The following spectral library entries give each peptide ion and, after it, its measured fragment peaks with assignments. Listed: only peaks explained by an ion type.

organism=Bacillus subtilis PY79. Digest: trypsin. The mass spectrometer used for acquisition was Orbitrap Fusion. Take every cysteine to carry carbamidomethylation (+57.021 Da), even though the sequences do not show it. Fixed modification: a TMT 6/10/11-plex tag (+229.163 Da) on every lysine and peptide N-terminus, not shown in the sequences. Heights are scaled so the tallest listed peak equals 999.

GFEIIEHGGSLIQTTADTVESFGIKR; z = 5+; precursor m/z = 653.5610
> m/z 101.071, int 57, ann imm. Q
> m/z 110.071, int 192, ann imm. H
> m/z 120.081, int 102, ann imm. F
> m/z 175.119, int 53, ann y1
> m/z 230.171, int 220, ann tag ion
> m/z 288.120, int 43, ann int. TAD
> m/z 563.304, int 152, ann b3
> m/z 702.485, int 34, ann y4
> m/z 789.473, int 205, ann b5
> m/z 890.517, int 38, ann a6
> m/z 918.516, int 462, ann b6
> m/z 936.586, int 234, ann y6
> m/z 1048.602, int 33, ann y7-NH3
> m/z 1055.572, int 283, ann b7
> m/z 1065.629, int 268, ann y7
> m/z 1112.596, int 236, ann b8
> m/z 1164.700, int 189, ann y8
> m/z 1169.619, int 370, ann b9
> m/z 1228.656, int 242, ann a10
> m/z 1238.641, int 999, ann b10-H2O
> m/z 1256.651, int 818, ann b10
> m/z 1265.742, int 431, ann y9
> m/z 1341.741, int 258, ann a11
> m/z 1369.736, int 315, ann b11
> m/z 1380.773, int 460, ann y10
> m/z 1433.801, int 39, ann y11-H2O
> m/z 1451.809, int 442, ann y11
> m/z 1454.825, int 109, ann a12
> m/z 1482.821, int 175, ann b12
> m/z 1534.851, int 50, ann y12-H2O
> m/z 1552.857, int 265, ann y12
> m/z 1610.879, int 78, ann b13
> m/z 1635.901, int 86, ann y13-H2O
> m/z 1653.906, int 252, ann y13
> m/z 1764.947, int 44, ann y14-NH3
Probability correct: 0.99

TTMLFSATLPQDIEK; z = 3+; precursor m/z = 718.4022
> m/z 120.081, int 362, ann imm. F
> m/z 226.119, int 130, ann int. PQ
> m/z 230.171, int 855, ann tag ion
> m/z 244.094, int 61, ann int. QD
> m/z 341.147, int 199, ann int. PQD
> m/z 376.277, int 713, ann y1
> m/z 422.244, int 55, ann y5-H2O++
> m/z 432.267, int 67, ann b2
> m/z 505.321, int 402, ann y2
> m/z 535.313, int 82, ann a3
> m/z 563.308, int 522, ann b3
> m/z 618.405, int 339, ann y3
> m/z 648.399, int 66, ann a4
> m/z 676.393, int 999, ann b4
> m/z 733.433, int 425, ann y4
> m/z 795.468, int 77, ann a5
> m/z 823.463, int 526, ann b5
> m/z 844.467, int 170, ann y5-NH3
> m/z 861.492, int 98, ann y5
> m/z 892.484, int 258, ann b6-H2O
> m/z 910.496, int 296, ann b6
> m/z 958.545, int 877, ann y6
> m/z 981.534, int 203, ann b7
> m/z 1064.571, int 523, ann b8-H2O
> m/z 1082.580, int 200, ann b8
Probability correct: 0.99

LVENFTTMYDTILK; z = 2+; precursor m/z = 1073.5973
> m/z 120.081, int 228, ann imm. F
> m/z 136.076, int 42, ann imm. Y
> m/z 230.171, int 999, ann tag ion
> m/z 315.260, int 335, ann a1
> m/z 343.255, int 692, ann b1
> m/z 376.277, int 407, ann y1
> m/z 414.329, int 80, ann a2
> m/z 442.324, int 310, ann b2
> m/z 489.362, int 317, ann y2
> m/z 543.372, int 91, ann a3
> m/z 571.367, int 315, ann b3
> m/z 602.446, int 81, ann y3
> m/z 657.413, int 81, ann a4
> m/z 685.411, int 356, ann b4
> m/z 703.494, int 270, ann y4
> m/z 804.485, int 188, ann a5
> m/z 818.522, int 74, ann y5
> m/z 832.480, int 211, ann b5
> m/z 905.532, int 41, ann a6
> m/z 915.516, int 64, ann b6-H2O
> m/z 933.528, int 151, ann b6
> m/z 981.586, int 84, ann y6
> m/z 1016.565, int 115, ann b7-H2O
> m/z 1034.576, int 174, ann b7
> m/z 1112.623, int 62, ann y7
> m/z 1165.617, int 68, ann b8
> m/z 1213.670, int 51, ann y8
> m/z 1443.709, int 92, ann b10
Probability correct: 0.99

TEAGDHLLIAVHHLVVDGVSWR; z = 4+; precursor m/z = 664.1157
> m/z 110.072, int 964, ann imm. H
> m/z 159.092, int 128, ann imm. W
> m/z 175.119, int 78, ann y1
> m/z 199.181, int 53, ann int. LL-CO
> m/z 223.156, int 85, ann int. HL-CO
> m/z 227.176, int 50, ann int. LL
> m/z 230.171, int 378, ann tag ion
> m/z 251.151, int 89, ann int. HL
> m/z 331.219, int 113, ann b1
> m/z 460.262, int 58, ann b2
> m/z 604.322, int 543, ann y5
> m/z 703.348, int 877, ann b5
> m/z 719.349, int 166, ann y6
> m/z 812.413, int 362, ann a6
> m/z 818.418, int 243, ann y7
> m/z 822.398, int 85, ann b6-H2O
> m/z 840.408, int 999, ann b6
> m/z 917.486, int 499, ann y8
> m/z 1030.570, int 449, ann y9
> m/z 1066.575, int 617, ann b8
> m/z 1167.628, int 291, ann y10
> m/z 1179.657, int 393, ann b9
> m/z 1250.698, int 440, ann b10
> m/z 1304.691, int 57, ann y11
> m/z 1349.763, int 145, ann b11
> m/z 1486.828, int 95, ann b12
Probability correct: 0.99